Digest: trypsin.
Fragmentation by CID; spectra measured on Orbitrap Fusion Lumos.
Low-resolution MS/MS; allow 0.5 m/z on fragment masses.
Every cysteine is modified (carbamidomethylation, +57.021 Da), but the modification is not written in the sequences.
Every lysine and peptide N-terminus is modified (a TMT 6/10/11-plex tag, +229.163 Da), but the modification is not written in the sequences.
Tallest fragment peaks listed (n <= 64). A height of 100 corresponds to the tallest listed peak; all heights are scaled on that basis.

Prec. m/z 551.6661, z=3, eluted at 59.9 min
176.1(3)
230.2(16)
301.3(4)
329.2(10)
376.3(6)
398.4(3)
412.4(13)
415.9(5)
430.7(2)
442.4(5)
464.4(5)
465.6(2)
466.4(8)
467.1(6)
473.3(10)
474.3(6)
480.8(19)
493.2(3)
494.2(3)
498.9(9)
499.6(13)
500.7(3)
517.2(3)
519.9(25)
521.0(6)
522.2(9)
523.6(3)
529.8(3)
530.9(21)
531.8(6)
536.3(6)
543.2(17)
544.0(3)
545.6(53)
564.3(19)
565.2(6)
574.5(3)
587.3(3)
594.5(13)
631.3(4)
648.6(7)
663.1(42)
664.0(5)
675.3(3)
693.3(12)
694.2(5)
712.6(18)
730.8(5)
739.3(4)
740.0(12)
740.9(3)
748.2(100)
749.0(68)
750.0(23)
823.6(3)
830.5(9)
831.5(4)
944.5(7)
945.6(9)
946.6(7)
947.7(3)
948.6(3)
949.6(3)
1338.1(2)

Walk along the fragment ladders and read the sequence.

The precursor ion at m/z 551.6661 carries charge 3+, so its neutral mass is 1651.976 Da.

Here is the y series, read from the C-terminus and starting from water plus a proton (19.018):
y1 376.3: +357.3 = K(+229.16)
y3 564.3: +188.0 = maybe G + M, or S + T; order not shown
y4 693.3: +129.0 = E
y5 830.5: +137.2 = H
Spacing between the final y ion and MH+: 822.5 = an open gap

b ions read from the N-terminal end; the starting point is a proton (1.007):
b1 329.2: +328.2 = V with the terminal +229.16
b2 466.4: +137.2 = H
b3 823.6: +357.2 = K(+229.16)

What the steps support is VHKHE(188.0 Da)K; they leave the rest open.

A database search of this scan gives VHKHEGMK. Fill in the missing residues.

188.0 = GM (calculated 188.062)
Calculated mass 1651.980 Da; observed 1651.976 Da.

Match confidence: confident
Fragment assignments: {"301.3": "a1", "329.2": "b1", "376.3": "y1", "412.4": "b3²⁺", "415.9": "y5²⁺", "466.4": "b2", "480.8": "b4²⁺", "536.3": "b5-H2O²⁺", "564.3": "y3", "565.2": "y3 isotope", "594.5": "y6²⁺", "663.1": "y7²⁺", "675.3": "y4-H2O", "693.3": "y4", "694.2": "y4 isotope", "823.6": "b3", "830.5": "y5", "831.5": "y5 isotope"}